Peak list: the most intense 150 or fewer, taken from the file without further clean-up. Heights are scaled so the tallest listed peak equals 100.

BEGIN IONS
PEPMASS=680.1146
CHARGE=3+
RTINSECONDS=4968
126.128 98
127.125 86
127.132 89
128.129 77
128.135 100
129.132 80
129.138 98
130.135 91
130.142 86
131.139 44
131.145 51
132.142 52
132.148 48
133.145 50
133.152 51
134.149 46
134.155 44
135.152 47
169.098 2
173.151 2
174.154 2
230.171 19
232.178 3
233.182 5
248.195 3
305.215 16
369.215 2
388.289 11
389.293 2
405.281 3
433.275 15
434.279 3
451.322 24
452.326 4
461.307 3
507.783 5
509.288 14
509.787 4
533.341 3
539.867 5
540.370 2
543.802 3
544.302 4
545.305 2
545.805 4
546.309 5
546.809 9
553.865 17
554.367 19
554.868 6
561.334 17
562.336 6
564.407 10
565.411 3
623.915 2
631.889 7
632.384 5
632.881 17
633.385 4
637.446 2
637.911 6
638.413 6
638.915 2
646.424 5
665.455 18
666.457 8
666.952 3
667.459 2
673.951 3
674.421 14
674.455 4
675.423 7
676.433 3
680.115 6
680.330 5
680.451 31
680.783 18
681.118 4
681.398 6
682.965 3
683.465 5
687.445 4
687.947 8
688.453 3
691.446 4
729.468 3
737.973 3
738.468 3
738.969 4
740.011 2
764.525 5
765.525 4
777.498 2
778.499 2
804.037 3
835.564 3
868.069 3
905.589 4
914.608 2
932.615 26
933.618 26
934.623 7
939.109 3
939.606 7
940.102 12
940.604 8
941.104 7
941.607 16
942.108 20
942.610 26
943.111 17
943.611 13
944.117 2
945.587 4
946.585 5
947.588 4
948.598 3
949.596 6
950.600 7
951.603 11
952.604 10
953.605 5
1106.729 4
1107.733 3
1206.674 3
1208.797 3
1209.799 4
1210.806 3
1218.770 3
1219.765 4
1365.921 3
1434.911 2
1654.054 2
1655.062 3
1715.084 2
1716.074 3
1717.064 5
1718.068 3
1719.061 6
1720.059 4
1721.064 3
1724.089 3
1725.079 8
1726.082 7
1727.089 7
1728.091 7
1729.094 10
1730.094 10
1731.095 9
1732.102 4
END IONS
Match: (tmtpro)-QQIK(tmtpro)PAVTIK(tmtpro)
Confidence in the match: confident
Lower-ranked matches: none found
Modifications: a TMTpro tag on the N-terminus, a TMTpro tag on K4 and a TMTpro tag on K10; Calculated mass: 2037.3132 Da; Intensity explained: 74%; Bond coverage: 9 of 9; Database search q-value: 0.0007; Protein: COMM domain-containing protein 2 (Commd2, Q8BXC6); Organism: Mus musculus; Order not fixed by the main ion series: none
Peak annotations:
128.135  reporter
126.128  reporter
129.138  reporter
130.135  reporter
127.132  reporter
130.142  reporter
127.125  reporter
129.132  reporter
128.129  reporter
132.142  reporter
133.152  reporter
131.145  reporter
133.145  reporter
132.148  reporter
135.152  reporter
134.149  reporter
134.155  reporter
131.139  reporter
932.615  y6
933.618  y6 M+1
451.322  y1
554.367  b4^2+ M+1
665.455  y3
561.334  b2
553.865  b4^2+
305.215  intact tag
433.275  b1
674.421  b3
564.407  y2
666.457  y3 M+1
934.623  y6 M+2
675.423  b3 M+1
637.911  b6^2+
680.115  precursor^3+
554.868  b4^2+ M+2
562.336  b2 M+1
638.413  b6^2+ M+1
646.424  a3
764.525  y4
544.302  b2-17
1106.729  b4
738.969  b8^2+ M+2
765.525  y4 M+1
452.326  y1 M+1
687.445  b7^2+
674.455  y7-17^2+
738.468  b8^2+ M+1
405.281  a1
533.341  a2
434.279  b1 M+1
737.973  b8^2+
565.411  y2 M+1
682.965  y7^2+
835.564  y5
1107.733  b4 M+1
545.305  b2-17 M+1
638.915  b6^2+ M+2
667.459  y3 M+2
914.608  y6-18
369.215  int. PAVT

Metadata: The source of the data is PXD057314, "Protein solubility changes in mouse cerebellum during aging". Species: Mus musculus. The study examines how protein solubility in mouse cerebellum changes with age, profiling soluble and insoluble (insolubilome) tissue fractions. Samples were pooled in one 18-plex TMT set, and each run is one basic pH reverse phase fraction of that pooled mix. The sample: run type: fraction series; material: cerebellum; fraction: 30. Protease: trypsin. Acquisition details: instrument Orbitrap Exploris 480, fragmentation HCD.